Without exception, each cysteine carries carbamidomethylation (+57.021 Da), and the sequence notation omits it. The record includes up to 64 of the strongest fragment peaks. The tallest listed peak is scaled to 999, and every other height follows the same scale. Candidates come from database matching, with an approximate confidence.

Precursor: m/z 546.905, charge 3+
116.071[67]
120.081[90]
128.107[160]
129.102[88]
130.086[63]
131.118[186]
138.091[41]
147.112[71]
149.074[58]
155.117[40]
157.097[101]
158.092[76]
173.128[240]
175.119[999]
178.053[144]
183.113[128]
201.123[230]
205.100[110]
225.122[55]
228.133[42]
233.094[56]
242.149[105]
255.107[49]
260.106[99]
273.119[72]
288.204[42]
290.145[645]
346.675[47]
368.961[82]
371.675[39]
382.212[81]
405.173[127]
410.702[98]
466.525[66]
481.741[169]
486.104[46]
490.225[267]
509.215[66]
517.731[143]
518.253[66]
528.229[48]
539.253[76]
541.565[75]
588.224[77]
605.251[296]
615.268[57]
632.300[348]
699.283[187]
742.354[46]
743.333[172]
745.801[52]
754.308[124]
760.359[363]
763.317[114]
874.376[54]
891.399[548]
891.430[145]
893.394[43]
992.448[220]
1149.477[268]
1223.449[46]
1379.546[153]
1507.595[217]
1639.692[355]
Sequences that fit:
1. IQALQQQADDAEDR plus a calcium ion in place of two protons (+37.947 Da), site not determined [low]
Observed mass: 1637.693 Da
Fragment assignments: y1-NH3+ at 158.092, y1+ at 175.119, b2-NH3+ at 225.122, b2+ at 242.149, y2-NH3+ at 273.119, y2+ at 290.145, y12+++ at 466.525, y4+ at 490.225, y5-NH3+ at 588.224, y5+ at 605.251, y12++ at 699.283, y13-H2O++ at 754.308, y13++ at 763.317, b10+ at 1149.477, y12-H2O+ at 1379.546, y13-H2O+ at 1507.595

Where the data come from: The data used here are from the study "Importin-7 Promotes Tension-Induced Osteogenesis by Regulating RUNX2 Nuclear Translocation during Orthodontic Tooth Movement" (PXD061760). Material from Rattus norvegicus was analysed. Sample conditions: material: bone marrow mesenchymal stem cells (lysate); pull-down: anti-IPO7 antibody; extract: immunoprecipitate. Proteins were cut into peptides with trypsin. Acquisition instrument: Q Exactive. Fragment m/z values are singly charged equivalents where a charge could be assigned, and as recorded otherwise.